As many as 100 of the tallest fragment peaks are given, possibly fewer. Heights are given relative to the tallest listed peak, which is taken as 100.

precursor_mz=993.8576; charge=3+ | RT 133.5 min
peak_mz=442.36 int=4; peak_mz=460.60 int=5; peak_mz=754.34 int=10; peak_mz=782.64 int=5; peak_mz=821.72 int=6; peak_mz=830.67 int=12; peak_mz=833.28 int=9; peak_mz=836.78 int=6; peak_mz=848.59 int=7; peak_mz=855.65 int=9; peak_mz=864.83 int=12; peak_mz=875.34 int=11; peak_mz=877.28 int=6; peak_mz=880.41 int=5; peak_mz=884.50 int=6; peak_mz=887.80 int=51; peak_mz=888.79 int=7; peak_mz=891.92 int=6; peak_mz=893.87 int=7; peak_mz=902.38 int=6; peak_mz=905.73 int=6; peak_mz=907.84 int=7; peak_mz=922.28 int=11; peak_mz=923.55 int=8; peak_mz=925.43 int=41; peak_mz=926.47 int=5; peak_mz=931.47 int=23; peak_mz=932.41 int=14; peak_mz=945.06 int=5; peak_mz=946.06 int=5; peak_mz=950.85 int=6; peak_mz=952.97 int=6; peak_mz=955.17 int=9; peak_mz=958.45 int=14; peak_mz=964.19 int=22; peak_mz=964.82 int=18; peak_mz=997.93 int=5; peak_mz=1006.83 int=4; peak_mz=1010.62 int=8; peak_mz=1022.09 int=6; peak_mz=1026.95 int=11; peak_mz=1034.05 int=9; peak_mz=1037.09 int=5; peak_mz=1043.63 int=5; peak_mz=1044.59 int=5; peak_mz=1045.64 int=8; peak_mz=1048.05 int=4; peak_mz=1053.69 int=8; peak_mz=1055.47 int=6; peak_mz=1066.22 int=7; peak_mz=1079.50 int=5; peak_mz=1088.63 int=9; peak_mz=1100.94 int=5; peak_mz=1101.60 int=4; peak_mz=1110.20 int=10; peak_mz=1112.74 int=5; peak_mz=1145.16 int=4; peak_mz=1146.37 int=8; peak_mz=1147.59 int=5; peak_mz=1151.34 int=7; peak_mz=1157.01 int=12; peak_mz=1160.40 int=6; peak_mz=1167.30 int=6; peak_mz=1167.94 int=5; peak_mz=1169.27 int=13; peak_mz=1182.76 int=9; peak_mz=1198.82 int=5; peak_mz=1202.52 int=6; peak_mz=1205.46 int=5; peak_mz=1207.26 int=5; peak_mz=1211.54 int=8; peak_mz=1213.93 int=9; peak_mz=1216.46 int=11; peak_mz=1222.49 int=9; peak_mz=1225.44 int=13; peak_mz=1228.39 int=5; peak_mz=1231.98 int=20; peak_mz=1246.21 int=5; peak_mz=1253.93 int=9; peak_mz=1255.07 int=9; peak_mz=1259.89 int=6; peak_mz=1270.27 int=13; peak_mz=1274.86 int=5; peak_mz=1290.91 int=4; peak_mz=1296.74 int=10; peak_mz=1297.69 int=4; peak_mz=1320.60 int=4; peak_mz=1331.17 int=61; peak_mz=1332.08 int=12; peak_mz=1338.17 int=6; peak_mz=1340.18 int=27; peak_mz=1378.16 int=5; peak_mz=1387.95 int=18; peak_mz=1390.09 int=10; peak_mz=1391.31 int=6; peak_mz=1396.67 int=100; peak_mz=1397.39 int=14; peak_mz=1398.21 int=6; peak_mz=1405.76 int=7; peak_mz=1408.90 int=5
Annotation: 1157.01 y20^2+, 442.36 b5, 1010.62 b10, 754.34 b14^2+, 875.34 b16^2+ +LK, 1167.30 b21^2+, 1231.98 b22^2+ +E, 1340.18 b24^2+ +ES, 1396.67 b25^2+ +L, 1331.17 b24-H2O^2+ or b24-NH3^2+
Top candidate: AVGDVILINDVIERLKNPEEDEESLVA
Confidence: strong
Calculated mass: 2978.5448 Da; Precursor mass error: +2.1 ppm; Intensity explained: 25%; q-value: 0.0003; Organism: Haloferax volcanii; Observed mass: 2978.551 Da; Order not fixed by the main ion series: A1-V5, I8-D10, V11-R14, L15-K16, N17-D21, E23-S24, V26-A27

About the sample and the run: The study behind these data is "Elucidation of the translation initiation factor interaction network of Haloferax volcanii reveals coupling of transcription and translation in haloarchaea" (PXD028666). Taxonomy: Haloferax volcanii. Conditions of this sample: material: cytoplasmic extract, nickel affinity eluate; extract: His6-tag co-affinity isolation, tryptic digest. Proteolysis: trypsin. MS instrument: LTQ Orbitrap Velos | fragmentation: CID. Fragments were measured at unit resolution, so match them within 0.5 m/z.